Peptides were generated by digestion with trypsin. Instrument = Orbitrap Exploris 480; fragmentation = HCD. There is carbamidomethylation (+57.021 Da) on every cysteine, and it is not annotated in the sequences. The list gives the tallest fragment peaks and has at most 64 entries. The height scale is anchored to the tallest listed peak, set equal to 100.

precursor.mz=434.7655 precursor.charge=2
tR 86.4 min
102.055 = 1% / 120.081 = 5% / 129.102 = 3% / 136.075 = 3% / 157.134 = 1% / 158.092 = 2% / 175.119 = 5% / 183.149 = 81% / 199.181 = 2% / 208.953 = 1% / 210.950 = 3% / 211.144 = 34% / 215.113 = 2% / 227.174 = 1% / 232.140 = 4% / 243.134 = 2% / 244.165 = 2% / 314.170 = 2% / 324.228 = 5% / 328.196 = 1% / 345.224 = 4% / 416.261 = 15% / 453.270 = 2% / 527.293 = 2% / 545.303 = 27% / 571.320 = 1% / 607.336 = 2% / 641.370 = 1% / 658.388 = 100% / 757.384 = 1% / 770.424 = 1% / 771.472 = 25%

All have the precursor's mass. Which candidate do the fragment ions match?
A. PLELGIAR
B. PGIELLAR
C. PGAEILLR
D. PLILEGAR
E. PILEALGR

The answer is E, PILEALGR.

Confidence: 95%
Fragment matches: 102.06: immonium E, 158.09: y_1-NH3, 175.12: y_1, 183.15: a_2, 199.18: IL-CO internal, 211.14: b_2, 215.11: y_2-NH3, 227.17: IL internal, 232.14: y_2, 243.13: LE internal, 314.17: LEA internal, 324.23: b_3, 328.20: y_3-NH3, 345.22: y_3, 416.26: y_4, 453.27: b_4, 527.29: y_5-H2O, 545.30: y_5, 658.39: y_6, 771.47: y_7